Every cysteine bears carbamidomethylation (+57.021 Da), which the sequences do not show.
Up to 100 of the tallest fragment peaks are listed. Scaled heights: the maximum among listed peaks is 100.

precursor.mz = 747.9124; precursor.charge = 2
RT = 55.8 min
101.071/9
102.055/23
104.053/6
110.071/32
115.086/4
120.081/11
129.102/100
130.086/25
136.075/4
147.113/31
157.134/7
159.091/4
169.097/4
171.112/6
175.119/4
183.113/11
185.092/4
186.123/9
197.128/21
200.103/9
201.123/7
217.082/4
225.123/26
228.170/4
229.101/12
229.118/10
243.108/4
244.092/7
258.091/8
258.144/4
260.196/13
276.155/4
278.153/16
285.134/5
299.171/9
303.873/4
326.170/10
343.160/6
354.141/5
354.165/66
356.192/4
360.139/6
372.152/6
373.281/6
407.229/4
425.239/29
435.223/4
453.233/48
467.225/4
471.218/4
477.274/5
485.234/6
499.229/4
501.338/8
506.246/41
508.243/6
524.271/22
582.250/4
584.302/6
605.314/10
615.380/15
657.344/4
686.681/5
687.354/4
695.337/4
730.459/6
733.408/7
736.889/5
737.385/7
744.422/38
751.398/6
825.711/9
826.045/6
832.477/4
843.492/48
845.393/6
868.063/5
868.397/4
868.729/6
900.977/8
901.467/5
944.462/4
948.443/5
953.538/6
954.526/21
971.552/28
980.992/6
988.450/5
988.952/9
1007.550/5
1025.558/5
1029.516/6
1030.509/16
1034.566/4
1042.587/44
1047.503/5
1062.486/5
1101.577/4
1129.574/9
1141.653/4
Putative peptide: (pyro)-QLEVAQVENQLLK
Est. probability: 0.99
Mods: cyclisation to pyroglutamate on the N-terminus
Formula: C66H111N17O22
Calculated mass: 1493.8090 Da
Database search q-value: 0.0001
Taxon: Homo sapiens
Precursor neutral mass: 1493.810 Da
Order not shown by the fragments: Q1-L2
Fragment assignments:
129.102 y1-H2O+
354.165 b3+
453.233 b4+
843.492 y7+
1042.587 y9+
744.422 y6+
147.113 y1+
425.239 a4+
971.552 y8+
225.123 b2+
130.086 y1-NH3+
102.055 immonium E
524.271 b5+
954.526 y8-NH3+
197.128 a2+
615.380 y5+
260.196 y2+
229.118 EV internal
326.170 a3+
101.071 immonium Q
200.103 AQ internal
299.171 VAQ internal
501.338 y4+
201.123 EV-CO internal
244.092 EN internal
373.281 y3+
343.160 VEN internal
372.152 ENQ internal
751.398 b7+
485.234 ENQL internal
953.538 y8-H2O+
171.112 VA internal
477.274 y8-H2O++
354.141 ENQ-H2O internal
1025.558 y9-NH3+
243.108 NQ internal
471.218 QVEN internal
356.192 NQL internal
1141.653 y10+
435.223 b4-H2O+

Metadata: The biological source of the sample is Homo sapiens. The sample: material: right atrium biopsy; clinical group: mitral valve regurgitation; fraction: 10. The proteins were cleaved with trypsin. Acquisition details: instrument Q Exactive, fragmentation HCD.